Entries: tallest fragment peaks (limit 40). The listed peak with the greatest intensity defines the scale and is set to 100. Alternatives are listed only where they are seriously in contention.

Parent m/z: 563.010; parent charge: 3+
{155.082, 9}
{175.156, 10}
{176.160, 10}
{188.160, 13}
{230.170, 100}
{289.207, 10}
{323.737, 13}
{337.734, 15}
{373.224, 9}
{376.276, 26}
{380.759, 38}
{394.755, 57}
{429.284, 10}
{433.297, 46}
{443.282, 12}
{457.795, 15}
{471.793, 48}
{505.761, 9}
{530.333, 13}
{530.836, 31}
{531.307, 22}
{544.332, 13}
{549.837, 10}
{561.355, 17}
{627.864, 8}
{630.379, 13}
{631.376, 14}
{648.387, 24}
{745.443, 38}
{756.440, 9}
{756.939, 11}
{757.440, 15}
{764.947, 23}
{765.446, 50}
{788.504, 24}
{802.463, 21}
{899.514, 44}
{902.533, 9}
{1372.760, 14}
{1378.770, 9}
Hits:
* [+229.1629]-SK[+229.1629]NPGPSQGK[+229.1629]	99%
Molecular formula: C65[13C]12H130N17[15N]3O21
Theoretical neutral mass: 1686.0033 Da
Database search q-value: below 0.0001
Protein match: Transcriptional regulator ATRX (ATRX, P46100)
Location: 2481-2490
Precursor neutral mass: 1686.008 Da
Explained peaks:
| m/z | ion |
|---|---|
| 155.082 | internal PG |
| 230.170 | cleaved tag |
| 289.207 | a1 |
| 337.734 | b2++ |
| 373.224 | y5++ |
| 376.276 | y1 |
| 394.755 | b3++ |
| 433.297 | y2 |
| 443.282 | b4++ |
| 471.793 | b5++ |
| 544.332 | y3-NH3 |
| 561.355 | y3 |
| 627.864 | b8++ |
| 630.379 | y4-H2O |
| 648.387 | y4 |
| 745.443 | y5 |
| 788.504 | b3 |
| 802.463 | y6 |
| 899.514 | y7 |

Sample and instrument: Sampled organism(s): Homo sapiens. Experimental condition: strain: HUDEP2; material: cells; mixed conditions: wild type and HBB knockout. The proteins underwent trypsin digestion. Mass spectrometer LTQ Orbitrap, fragmentation HCD.